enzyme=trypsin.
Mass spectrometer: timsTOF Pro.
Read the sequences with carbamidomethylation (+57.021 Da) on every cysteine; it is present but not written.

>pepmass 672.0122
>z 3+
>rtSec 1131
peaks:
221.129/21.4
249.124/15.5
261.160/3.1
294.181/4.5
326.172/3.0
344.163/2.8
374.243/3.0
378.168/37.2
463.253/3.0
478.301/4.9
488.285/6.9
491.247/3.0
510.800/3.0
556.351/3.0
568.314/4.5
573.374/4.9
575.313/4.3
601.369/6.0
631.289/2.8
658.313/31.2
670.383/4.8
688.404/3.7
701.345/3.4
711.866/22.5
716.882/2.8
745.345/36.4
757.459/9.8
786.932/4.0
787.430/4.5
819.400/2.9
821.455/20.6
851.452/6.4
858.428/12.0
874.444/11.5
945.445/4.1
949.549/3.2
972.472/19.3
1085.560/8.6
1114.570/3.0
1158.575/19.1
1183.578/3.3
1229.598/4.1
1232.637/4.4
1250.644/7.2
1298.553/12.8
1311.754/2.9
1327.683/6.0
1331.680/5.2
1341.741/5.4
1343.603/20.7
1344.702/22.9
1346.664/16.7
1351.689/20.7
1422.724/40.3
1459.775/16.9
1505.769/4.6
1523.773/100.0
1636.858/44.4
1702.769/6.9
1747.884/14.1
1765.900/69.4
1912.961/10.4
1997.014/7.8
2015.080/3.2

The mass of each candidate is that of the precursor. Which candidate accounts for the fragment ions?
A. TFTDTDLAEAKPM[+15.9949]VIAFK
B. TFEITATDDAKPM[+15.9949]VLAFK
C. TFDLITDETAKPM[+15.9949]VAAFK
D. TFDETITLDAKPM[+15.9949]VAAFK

B
How many b and y ions match? 9 for A, 17 for B, 4 for C and 4 for D.

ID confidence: 0.99
Marked peaks:
- y2, 294.181
- y4, 478.301
- y7, 821.455
- y8, 949.549
- y9^2, 510.800
- y10^2, 568.314
- y11, 1250.644
- y12, 1351.689
- y13, 1422.724
- y13^2, 711.866
- y14, 1523.773
- y15, 1636.858
- y16, 1765.900
- y17, 1912.961
- b2, 249.124
- b3, 378.168
- b4, 491.247
- y7-64, 757.459
- y11-18, 1232.637
- y14-64, 1459.775
- y14-18, 1505.769
- y16-18, 1747.884
- y16-18^2, 874.444
- a2, 221.129
- a4, 463.253
- int PM[+15.9949]V, 344.163